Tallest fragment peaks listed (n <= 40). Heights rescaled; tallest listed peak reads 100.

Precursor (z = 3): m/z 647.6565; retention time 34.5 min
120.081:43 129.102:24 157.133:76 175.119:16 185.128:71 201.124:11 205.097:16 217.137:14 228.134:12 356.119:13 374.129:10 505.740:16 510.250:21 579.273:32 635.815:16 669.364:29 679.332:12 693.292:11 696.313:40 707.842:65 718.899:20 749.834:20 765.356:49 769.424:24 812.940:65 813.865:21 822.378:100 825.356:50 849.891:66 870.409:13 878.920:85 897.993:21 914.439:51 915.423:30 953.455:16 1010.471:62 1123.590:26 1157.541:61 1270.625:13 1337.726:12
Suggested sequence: LALNDGSIFGKEGEGFMR, confident
Chemical formula: C85H133N23O27S
Monoisotopic mass: 1939.9462 Da
Explained intensity: 72%
Protein match: cysteine-S-conjugate beta-lyase (Amuc_2102, B2UPN3)
Protein positions: 350-367
Protein's organism: Akkermansia muciniphila
Observed mass: 1939.948 Da
Order not fixed by the main ion series: G13-E14, G15-M17
Identified fragments:
  120.081 immonium F
  157.133 a2
  175.119 y1
  185.128 b2
  201.124 int SI
  205.097 int FG
  228.134 int LN
  374.129 int NDGS
  505.740 y9++
  510.250 y4
  579.273 y10++
  635.815 y11++
  679.332 y12++
  696.313 y6
  707.842 y13++
  765.356 y14++
  813.865 y15-NH3++
  822.378 y15++
  825.356 y7
  870.409 y16-NH3++
  878.920 y16++
  914.439 y17++
  953.455 y8
  1010.471 y9
  1157.541 y10
  1270.625 y11

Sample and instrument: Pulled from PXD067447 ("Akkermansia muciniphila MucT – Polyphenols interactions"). Source species: Akkermansia muciniphila ATCC BAA-835. Recorded for this sample: strain: MucT (ATCC BAA-835); material: cells; medium: basal medium; treatment: vehicle control; time: 21 h. The digesting enzyme was trypsin. Data were collected with HCD fragmentation on Orbitrap Exploris 480.